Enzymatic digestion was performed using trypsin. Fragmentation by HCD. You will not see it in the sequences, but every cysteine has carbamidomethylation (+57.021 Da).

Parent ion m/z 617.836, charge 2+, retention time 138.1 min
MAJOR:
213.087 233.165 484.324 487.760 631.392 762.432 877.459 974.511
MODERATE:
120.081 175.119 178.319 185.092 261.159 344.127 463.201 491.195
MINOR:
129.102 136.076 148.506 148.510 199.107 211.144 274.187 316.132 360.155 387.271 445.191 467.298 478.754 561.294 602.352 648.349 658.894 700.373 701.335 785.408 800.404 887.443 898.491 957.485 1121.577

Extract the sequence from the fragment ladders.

The precursor ion at m/z 617.836 carries charge 2+, so its neutral mass is 1233.657 Da.

y series, C-terminal end first, starting from the mass of water plus a proton (19.018):
y1 175.119: +156.101 = R
y2 274.187: +99.068 = V
y3 387.271: +113.084 = L/I
y4 484.324: +97.053 = P
y5 631.392: +147.068 = F
y6 762.432: +131.040 = M
y7 877.459: +115.027 = D
y8 974.511: +97.052 = P
y9 1121.577: +147.066 = F
The last y ion falls 113.09 short of MH+, which corresponds to L/I

Peptide: LFPDMFPLVR | calculated mass: 1233.658 Da. Telling L from I takes more than these masses.

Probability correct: 0.99
Fragment annotation: 120.081 imm F, 175.119 y1, 185.092 PD-28 internal, 211.144 PL internal, 213.087 PD internal, 233.165 a2, 261.159 b2, 274.187 y2, 344.127 PDM internal, 360.155 FPD internal, 387.271 y3, 467.298 y4-17, 478.754 y8-18^2, 484.324 y4, 487.760 y8^2, 491.195 FPDM internal, 561.294 y9^2, 631.392 y5, 701.335 PDMFPL internal, 762.432 y6, 877.459 y7, 957.485 y8-17, 974.511 y8, 1121.577 y9